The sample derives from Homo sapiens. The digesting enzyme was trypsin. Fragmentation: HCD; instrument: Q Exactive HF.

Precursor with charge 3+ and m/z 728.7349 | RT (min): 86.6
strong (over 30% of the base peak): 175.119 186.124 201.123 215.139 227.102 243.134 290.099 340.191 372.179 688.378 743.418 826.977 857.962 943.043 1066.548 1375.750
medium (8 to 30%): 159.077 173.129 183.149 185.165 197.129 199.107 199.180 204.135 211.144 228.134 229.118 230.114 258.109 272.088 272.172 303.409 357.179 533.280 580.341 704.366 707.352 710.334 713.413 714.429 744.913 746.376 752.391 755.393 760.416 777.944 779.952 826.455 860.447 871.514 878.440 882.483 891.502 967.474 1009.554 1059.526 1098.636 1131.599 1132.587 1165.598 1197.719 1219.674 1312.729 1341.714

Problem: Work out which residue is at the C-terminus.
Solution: Arginine (R).

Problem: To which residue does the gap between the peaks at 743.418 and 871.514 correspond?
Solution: The spacing of 128.096 matches lysine (K), whose residue mass is 128.095.

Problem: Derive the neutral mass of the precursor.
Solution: M = (m/z − 1.00728) × 3 = 2183.183 Da.

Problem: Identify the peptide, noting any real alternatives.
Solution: SSDLEVQLDVNLKPLPFNR
Reliability: strong

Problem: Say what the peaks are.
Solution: 175.119 (y1), 533.280 (y4), 743.418 (y6), 871.514 (y7), 1098.636 (y9), 1197.719 (y10), 1312.729 (y11), 713.413 (y12^2), 826.977 (y14^2), 891.502 (y15^2), 290.099 (b3), 826.455 (b15^2), 882.483 (y15-18^2), 272.088 (b3-18), 357.179 (int. EVQ)

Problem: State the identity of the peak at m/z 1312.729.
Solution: m/z: 1312.729 | Ion: y11 | Description: the last 11 residues (DVNLKPLPFNR), charge 1+

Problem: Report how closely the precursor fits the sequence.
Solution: Compared with the calculated m/z (728.7268), the error amounts to +11.1 ppm.

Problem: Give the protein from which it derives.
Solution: FAST kinase domain-containing protein 5, mitochondrial (FASTKD5, Q7L8L6), residues 587 to 605.